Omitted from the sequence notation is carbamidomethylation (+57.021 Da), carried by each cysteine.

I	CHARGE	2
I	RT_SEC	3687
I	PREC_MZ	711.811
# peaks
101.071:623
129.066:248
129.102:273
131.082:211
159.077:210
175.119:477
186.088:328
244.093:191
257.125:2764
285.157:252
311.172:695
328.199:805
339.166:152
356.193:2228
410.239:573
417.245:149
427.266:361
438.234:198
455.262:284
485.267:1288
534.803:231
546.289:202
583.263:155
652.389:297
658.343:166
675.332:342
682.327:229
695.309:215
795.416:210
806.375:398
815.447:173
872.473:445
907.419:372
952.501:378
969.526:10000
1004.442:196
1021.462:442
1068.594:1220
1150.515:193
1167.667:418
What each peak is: 175.119 [y1], 417.245 [y3], 546.289 [y4], 675.332 [y5], 806.375 [y6], 907.419 [y7], 1021.462 [y8], 1150.515 [y9], 159.077 [b2], 1004.442 [y8-NH3], 131.082 [a2]
Possible identities:
1) SANENTMEELER (very likely, 90%)
Modifications: none | Molecular formula: C55H91N17O25S | Theoretical neutral mass: 1421.6093 Da | Intensity explained: 11% | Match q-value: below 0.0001 | Measured neutral mass: 1421.607 Da
Probably mixed in: AGQVVPGYGHAVLR (2+, m/z 712.39): 129.066 [b2], 257.125 [b3], 356.193 [b4], 455.262 [b5], 652.389 [y6], 872.473 [y8], 969.526 [y9], 1068.594 [y10], 1167.667 [y11]

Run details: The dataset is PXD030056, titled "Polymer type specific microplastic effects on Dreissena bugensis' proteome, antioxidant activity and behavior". Biological source: Dreissena rostriformis bugensis. The sample: material: digestive gland. Digested with trypsin. Mass spectrometer used: Q Exactive HF-X.